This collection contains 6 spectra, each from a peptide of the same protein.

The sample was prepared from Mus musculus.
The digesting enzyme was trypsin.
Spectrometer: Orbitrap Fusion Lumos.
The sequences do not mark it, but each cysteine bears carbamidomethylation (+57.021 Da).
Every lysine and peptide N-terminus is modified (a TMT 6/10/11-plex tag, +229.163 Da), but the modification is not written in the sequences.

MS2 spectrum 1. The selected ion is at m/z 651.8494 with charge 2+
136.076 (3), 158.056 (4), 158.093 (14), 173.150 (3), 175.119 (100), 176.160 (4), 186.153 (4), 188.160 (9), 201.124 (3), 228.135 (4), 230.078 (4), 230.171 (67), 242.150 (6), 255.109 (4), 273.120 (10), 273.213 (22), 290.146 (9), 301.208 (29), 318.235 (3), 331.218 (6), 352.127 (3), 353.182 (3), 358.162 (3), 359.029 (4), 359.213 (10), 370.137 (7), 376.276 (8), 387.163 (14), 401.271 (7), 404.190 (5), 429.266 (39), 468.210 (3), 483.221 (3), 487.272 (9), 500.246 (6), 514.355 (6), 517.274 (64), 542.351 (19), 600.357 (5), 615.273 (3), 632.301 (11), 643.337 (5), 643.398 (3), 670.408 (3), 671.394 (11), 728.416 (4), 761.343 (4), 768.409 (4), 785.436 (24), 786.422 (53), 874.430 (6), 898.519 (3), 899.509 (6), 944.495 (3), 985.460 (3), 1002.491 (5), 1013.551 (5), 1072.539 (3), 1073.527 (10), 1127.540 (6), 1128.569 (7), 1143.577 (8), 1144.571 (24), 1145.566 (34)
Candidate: AQLQ[Deamidated]DLNDR [confident]
Annotated peaks:
136.076 3 n/a
158.056 4 n/a
158.093 14 y1-NH3
173.150 3 n/a
175.119 100 y1
176.160 4 n/a
186.153 4 n/a
188.160 9 n/a
201.124 3 n/a
228.135 4 int. LN
230.078 4 int. ND
230.171 67 whole tag
242.150 6 int. QL
255.109 4 n/a
273.120 10 y2-NH3
273.213 22 a1
290.146 9 y2
301.208 29 b1
318.235 3 n/a
331.218 6 n/a
352.127 3 n/a
353.182 3 n/a
358.162 3 int. LQ[Deamidated]D
359.029 4 n/a
359.213 10 n/a
370.137 7 n/a
376.276 8 n/a
387.163 14 y3-NH3
401.271 7 a2
404.190 5 y3
429.266 39 b2
468.210 3 n/a
483.221 3 n/a
487.272 9 n/a
500.246 6 y4-NH3
514.355 6 a3
517.274 64 y4
542.351 19 b3
600.357 5 n/a
615.273 3 y5-NH3
632.301 11 y5
643.337 5 p-NH3²⁺
643.398 3 a4
670.408 3 n/a
671.394 11 b4
728.416 4 n/a
761.343 4 y6
768.409 4 b5-H2O
785.436 24 n/a
786.422 53 b5
874.430 6 y7
898.519 3 n/a
899.509 6 b6
944.495 3 n/a
985.460 3 y8-NH3
1002.491 5 y8
1013.551 5 b7
1072.539 3 n/a
1073.527 10 n/a
1127.540 6 n/a
1128.569 7 b8
1143.577 8 n/a
1144.571 24 n/a
1145.566 34 n/a

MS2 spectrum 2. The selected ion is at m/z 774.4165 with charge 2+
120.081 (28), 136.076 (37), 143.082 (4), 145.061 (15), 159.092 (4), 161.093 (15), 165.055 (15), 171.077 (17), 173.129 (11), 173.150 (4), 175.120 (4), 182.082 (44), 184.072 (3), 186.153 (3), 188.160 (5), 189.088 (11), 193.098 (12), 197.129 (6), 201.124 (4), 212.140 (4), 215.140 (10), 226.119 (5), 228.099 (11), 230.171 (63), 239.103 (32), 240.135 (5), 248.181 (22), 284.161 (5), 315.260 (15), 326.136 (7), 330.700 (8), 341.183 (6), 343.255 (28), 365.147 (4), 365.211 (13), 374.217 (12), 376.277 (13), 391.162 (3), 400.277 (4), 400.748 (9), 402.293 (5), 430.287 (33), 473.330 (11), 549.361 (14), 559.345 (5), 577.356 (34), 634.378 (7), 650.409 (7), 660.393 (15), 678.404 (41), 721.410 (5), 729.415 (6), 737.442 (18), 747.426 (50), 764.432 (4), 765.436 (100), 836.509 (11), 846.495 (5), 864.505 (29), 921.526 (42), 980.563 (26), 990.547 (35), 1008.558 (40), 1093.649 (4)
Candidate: LSFTSVGSITSGY [confident]
Annotated peaks:
120.081 28 Imm-F
136.076 37 Imm-Y
143.082 4 n/a
145.061 15 int. GS
159.092 4 n/a
161.093 15 int. TS-CO
165.055 15 n/a
171.077 17 int. TS-H2O
173.129 11 int. SI-CO
173.150 4 n/a
175.120 4 n/a
182.082 44 y1
184.072 3 n/a
186.153 3 n/a
188.160 5 n/a
189.088 11 int. TS
193.098 12 n/a
197.129 6 int. IT-H2O
201.124 4 int. SI
212.140 4 n/a
215.140 10 int. IT
226.119 5 n/a
228.099 11 n/a
230.171 63 whole tag
239.103 32 y2
240.135 5 n/a
248.181 22 n/a
284.161 5 n/a
315.260 15 a1
326.136 7 y3
330.700 8 n/a
341.183 6 n/a
343.255 28 b1
365.147 4 n/a
365.211 13 n/a
374.217 12 n/a
376.277 13 n/a
391.162 3 n/a
400.277 4 n/a
400.748 9 n/a
402.293 5 a2
430.287 33 b2
473.330 11 n/a
549.361 14 a3
559.345 5 b3-H2O
577.356 34 b3
634.378 7 n/a
650.409 7 a4
660.393 15 b4-H2O
678.404 41 b4
721.410 5 n/a
729.415 6 n/a
737.442 18 a5
747.426 50 b5-H2O
764.432 4 n/a
765.436 100 b5
836.509 11 a6
846.495 5 b6-H2O
864.505 29 b6
921.526 42 b7
980.563 26 a8
990.547 35 b8-H2O
1008.558 40 b8
1093.649 4 n/a

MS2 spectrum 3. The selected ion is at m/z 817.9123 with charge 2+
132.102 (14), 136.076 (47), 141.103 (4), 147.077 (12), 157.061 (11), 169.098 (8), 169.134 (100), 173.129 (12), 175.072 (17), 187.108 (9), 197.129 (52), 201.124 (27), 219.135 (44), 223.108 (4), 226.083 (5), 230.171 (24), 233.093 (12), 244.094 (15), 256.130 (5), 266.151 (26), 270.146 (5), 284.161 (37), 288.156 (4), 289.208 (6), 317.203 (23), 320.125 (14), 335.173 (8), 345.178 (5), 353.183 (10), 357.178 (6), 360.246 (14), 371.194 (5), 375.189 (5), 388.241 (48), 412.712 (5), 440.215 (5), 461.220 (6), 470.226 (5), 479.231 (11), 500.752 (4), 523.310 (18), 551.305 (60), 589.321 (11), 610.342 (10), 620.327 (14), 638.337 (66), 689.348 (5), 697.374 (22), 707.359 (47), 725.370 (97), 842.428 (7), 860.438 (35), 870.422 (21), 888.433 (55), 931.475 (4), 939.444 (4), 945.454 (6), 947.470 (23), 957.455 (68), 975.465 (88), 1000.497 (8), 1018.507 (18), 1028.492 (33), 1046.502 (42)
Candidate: SAYSSYSAPVSSSL [confident]
Annotated peaks:
132.102 14 y1
136.076 47 Imm-Y
141.103 4 int. AP-CO
147.077 12 int. SS-CO
157.061 11 int. SS-H2O
169.098 8 int. AP
169.134 100 int. PV-CO
173.129 12 n/a
175.072 17 int. SS
187.108 9 int. VS
197.129 52 int. PV
201.124 27 y2-H2O
219.135 44 y2
223.108 4 n/a
226.083 5 n/a
230.171 24 whole tag
233.093 12 n/a
244.094 15 n/a
256.130 5 int. SAP
266.151 26 int. PVS-H2O
270.146 5 n/a
284.161 37 int. PVS
288.156 4 y3-H2O
289.208 6 a1
317.203 23 b1
320.125 14 n/a
335.173 8 n/a
345.178 5 n/a
353.183 10 n/a
357.178 6 n/a
360.246 14 a2
371.194 5 int. PVSS
375.189 5 y4-H2O
388.241 48 b2
412.712 5 n/a
440.215 5 n/a
461.220 6 n/a
470.226 5 n/a
479.231 11 n/a
500.752 4 n/a
523.310 18 a3
551.305 60 b3
589.321 11 y6
610.342 10 a4
620.327 14 b4-H2O
638.337 66 b4
689.348 5 n/a
697.374 22 a5
707.359 47 b5-H2O
725.370 97 b5
842.428 7 n/a
860.438 35 a6
870.422 21 b6-H2O
888.433 55 b6
931.475 4 n/a
939.444 4 n/a
945.454 6 n/a
947.470 23 a7
957.455 68 b7-H2O
975.465 88 b7
1000.497 8 n/a
1018.507 18 a8
1028.492 33 b8-H2O
1046.502 42 b8

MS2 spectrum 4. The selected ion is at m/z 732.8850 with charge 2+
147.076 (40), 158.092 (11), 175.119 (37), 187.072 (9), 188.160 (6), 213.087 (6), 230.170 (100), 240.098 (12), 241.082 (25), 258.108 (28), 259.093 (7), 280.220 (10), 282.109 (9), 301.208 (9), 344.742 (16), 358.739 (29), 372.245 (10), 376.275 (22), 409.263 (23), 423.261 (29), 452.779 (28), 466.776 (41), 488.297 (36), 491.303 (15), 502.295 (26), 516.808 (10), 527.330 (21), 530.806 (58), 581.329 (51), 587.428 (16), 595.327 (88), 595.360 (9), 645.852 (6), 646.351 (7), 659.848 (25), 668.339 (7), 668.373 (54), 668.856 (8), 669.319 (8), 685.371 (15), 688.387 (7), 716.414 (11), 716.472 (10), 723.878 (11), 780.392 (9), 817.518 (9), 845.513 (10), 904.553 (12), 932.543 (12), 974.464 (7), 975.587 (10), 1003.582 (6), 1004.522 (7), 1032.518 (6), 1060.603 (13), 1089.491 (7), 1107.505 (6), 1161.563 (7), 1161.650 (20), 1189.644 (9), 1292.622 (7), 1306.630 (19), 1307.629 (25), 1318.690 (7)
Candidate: KEESAGEEQ [confident]
Annotated peaks:
147.076 40 y1
158.092 11 n/a
175.119 37 n/a
187.072 9 n/a
188.160 6 n/a
213.087 6 n/a
230.170 100 whole tag
240.098 12 n/a
241.082 25 n/a
258.108 28 y2-H2O
259.093 7 y2-NH3
280.220 10 n/a
282.109 9 n/a
301.208 9 n/a
344.742 16 n/a
358.739 29 n/a
372.245 10 n/a
376.275 22 n/a
409.263 23 n/a
423.261 29 n/a
452.779 28 n/a
466.776 41 b4²⁺
488.297 36 n/a
491.303 15 n/a
502.295 26 b5²⁺
516.808 10 n/a
527.330 21 n/a
530.806 58 b6²⁺
581.329 51 n/a
587.428 16 b1
595.327 88 b7²⁺
595.360 9 n/a
645.852 6 n/a
646.351 7 n/a
659.848 25 b8²⁺
668.339 7 n/a
668.373 54 n/a
668.856 8 n/a
669.319 8 n/a
685.371 15 n/a
688.387 7 n/a
716.414 11 n/a
716.472 10 b2
723.878 11 p-H2O²⁺
780.392 9 n/a
817.518 9 a3
845.513 10 b3
904.553 12 a4
932.543 12 b4
974.464 7 n/a
975.587 10 a5
1003.582 6 b5
1004.522 7 n/a
1032.518 6 n/a
1060.603 13 b6
1089.491 7 n/a
1107.505 6 n/a
1161.563 7 n/a
1161.650 20 a7
1189.644 9 b7
1292.622 7 n/a
1306.630 19 n/a
1307.629 25 n/a
1318.690 7 b8

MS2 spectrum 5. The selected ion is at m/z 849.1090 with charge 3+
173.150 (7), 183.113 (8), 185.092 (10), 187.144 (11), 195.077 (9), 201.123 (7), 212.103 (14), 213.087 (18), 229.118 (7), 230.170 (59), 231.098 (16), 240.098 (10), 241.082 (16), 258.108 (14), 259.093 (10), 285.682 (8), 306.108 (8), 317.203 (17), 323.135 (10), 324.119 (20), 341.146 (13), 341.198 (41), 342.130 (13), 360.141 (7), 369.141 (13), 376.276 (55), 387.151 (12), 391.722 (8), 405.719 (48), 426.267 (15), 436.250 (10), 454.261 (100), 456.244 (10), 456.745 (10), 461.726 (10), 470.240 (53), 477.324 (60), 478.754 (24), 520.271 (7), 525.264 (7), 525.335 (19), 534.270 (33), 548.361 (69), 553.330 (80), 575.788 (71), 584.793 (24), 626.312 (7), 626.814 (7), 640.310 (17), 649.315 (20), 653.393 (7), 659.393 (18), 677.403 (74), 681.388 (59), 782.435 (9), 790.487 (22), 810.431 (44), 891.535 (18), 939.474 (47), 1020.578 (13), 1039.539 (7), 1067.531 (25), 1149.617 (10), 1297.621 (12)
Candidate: SHVQEEQTEVEETIEATK [confident]
Annotated peaks:
173.150 7 n/a
183.113 8 n/a
185.092 10 n/a
187.144 11 n/a
195.077 9 n/a
201.123 7 int. EV-CO
212.103 14 n/a
213.087 18 int. TE-H2O
229.118 7 int. EV
230.170 59 whole tag
231.098 16 int. TE
240.098 10 int. QE-H2O
241.082 16 int. EE-H2O
258.108 14 int. QE
259.093 10 int. EE
285.682 8 n/a
306.108 8 n/a
317.203 17 b1
323.135 10 n/a
324.119 20 n/a
341.146 13 n/a
341.198 41 b4²⁺
342.130 13 int. EET-H2O
360.141 7 int. EET
369.141 13 int. QEE-H2O
376.276 55 y1
387.151 12 int. QEE
391.722 8 n/a
405.719 48 b5²⁺
426.267 15 a2
436.250 10 b2-H2O
454.261 100 b2
456.244 10 n/a
456.745 10 n/a
461.726 10 b6-NH3²⁺
470.240 53 b6²⁺
477.324 60 y2
478.754 24 n/a
520.271 7 n/a
525.264 7 b7-H2O²⁺
525.335 19 a3
534.270 33 b7²⁺
548.361 69 y3
553.330 80 b3
575.788 71 b8-H2O²⁺
584.793 24 b8²⁺
626.312 7 n/a
626.814 7 n/a
640.310 17 b9-H2O²⁺
649.315 20 b9²⁺
653.393 7 a4
659.393 18 y4-H2O
677.403 74 y4
681.388 59 b4
782.435 9 a5
790.487 22 y5
810.431 44 b5
891.535 18 y6
939.474 47 b6
1020.578 13 y7
1039.539 7 a7
1067.531 25 b7
1149.617 10 y8
1297.621 12 b9

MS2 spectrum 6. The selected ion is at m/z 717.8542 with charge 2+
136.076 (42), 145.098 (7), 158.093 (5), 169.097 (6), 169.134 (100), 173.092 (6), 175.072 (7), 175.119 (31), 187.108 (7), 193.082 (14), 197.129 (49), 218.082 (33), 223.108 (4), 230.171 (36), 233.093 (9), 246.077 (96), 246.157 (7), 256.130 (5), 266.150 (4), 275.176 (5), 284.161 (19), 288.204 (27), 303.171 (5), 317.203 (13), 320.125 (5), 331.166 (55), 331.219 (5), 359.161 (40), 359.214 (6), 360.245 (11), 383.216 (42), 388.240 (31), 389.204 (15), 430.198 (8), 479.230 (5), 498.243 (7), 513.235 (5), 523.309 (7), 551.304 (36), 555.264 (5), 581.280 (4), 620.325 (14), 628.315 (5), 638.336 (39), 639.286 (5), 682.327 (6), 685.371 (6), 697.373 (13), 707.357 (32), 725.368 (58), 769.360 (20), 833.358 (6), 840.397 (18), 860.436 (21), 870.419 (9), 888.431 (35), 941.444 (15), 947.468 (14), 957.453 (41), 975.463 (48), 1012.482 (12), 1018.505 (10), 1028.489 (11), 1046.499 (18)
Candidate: SAYSSYSAPVSS [confident]
Annotated peaks:
136.076 42 Imm-Y
145.098 7 n/a
158.093 5 n/a
169.097 6 n/a
169.134 100 n/a
173.092 6 n/a
175.072 7 y2-H2O
175.119 31 n/a
187.108 7 n/a
193.082 14 y2
197.129 49 n/a
218.082 33 n/a
223.108 4 n/a
230.171 36 whole tag
233.093 9 n/a
246.077 96 n/a
246.157 7 n/a
256.130 5 int. SAP
266.150 4 int. PVS-H2O
275.176 5 n/a
284.161 19 int. PVS
288.204 27 n/a
303.171 5 n/a
317.203 13 b1
320.125 5 n/a
331.166 55 n/a
331.219 5 n/a
359.161 40 n/a
359.214 6 n/a
360.245 11 a2
383.216 42 n/a
388.240 31 b2
389.204 15 y4
430.198 8 n/a
479.230 5 n/a
498.243 7 n/a
513.235 5 n/a
523.309 7 a3
551.304 36 b3
555.264 5 n/a
581.280 4 n/a
620.325 14 b4-H2O
628.315 5 n/a
638.336 39 b4
639.286 5 n/a
682.327 6 n/a
685.371 6 n/a
697.373 13 a5
707.357 32 b5-H2O
725.368 58 b5
769.360 20 n/a
833.358 6 n/a
840.397 18 n/a
860.436 21 a6
870.419 9 b6-H2O
888.431 35 b6
941.444 15 n/a
947.468 14 a7
957.453 41 b7-H2O
975.463 48 b7
1012.482 12 n/a
1018.505 10 a8
1028.489 11 b8-H2O
1046.499 18 b8

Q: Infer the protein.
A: Neurofilament light polypeptide (Nefl, P08551).

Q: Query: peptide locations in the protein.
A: SAYSSYSAPVSS (38-49), SAYSSYSAPVSSSL (38-51), AQLQDLNDR (92-100), LSFTSVGSITSGY (401-413), SHVQEEQTEVEETIEATK (446-463), KEESAGEEQ (529-537).

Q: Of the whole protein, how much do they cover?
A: 12%, that is 63 of 543 residues.